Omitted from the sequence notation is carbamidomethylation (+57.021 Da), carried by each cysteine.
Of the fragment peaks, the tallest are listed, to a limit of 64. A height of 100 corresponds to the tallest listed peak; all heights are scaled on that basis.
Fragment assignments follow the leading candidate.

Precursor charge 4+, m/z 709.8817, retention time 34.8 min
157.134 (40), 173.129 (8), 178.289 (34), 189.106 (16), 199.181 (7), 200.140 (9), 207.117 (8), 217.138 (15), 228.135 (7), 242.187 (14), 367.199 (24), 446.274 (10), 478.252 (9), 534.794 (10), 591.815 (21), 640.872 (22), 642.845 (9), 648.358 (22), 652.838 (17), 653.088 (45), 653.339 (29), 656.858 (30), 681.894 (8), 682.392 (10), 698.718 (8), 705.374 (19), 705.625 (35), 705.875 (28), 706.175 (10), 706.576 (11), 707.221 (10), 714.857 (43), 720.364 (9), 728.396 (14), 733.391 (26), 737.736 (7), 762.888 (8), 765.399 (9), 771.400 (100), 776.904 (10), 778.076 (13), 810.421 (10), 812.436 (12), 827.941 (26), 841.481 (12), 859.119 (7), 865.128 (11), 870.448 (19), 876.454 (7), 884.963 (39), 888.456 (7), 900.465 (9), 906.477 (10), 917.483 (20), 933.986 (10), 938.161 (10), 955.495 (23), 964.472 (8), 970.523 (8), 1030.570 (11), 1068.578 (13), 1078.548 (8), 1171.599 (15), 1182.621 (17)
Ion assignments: 446.274 = y4; 917.483 = y10; 1030.570 = y11; 714.857 = y14^2; 771.400 = y15^2; 827.941 = y16^2; 884.963 = y17^2; 812.436 = b7; 955.495 = b8; 478.252 = b8^2; 1068.578 = b9; 534.794 = b9^2; 1182.621 = b10; 591.815 = b10^2; 648.358 = b11^2; 900.465 = y10-NH3; 762.888 = y15-NH3^2; 876.454 = y17-NH3^2; 217.138 = a2; 705.374 = precursor-H2O^4; 705.625 = precursor-NH3^4; 200.140 = internal LN-CO; 228.135 = internal LN; 705.875 = precursor-NH3^4 iso1
Candidates:
* MLNKPVEE[Methyl]LNIITCHLGNGGSVSAIR (long shot)
Measured neutral mass: 2835.498 Da

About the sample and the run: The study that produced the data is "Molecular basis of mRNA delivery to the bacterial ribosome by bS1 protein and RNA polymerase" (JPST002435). Taxon: Escherichia coli. Sample conditions: fraction: peptide SEC fraction 6. Cleavage enzyme: trypsin. The mass spectrometer used was Orbitrap Fusion Lumos, with HCD as the fragmentation method.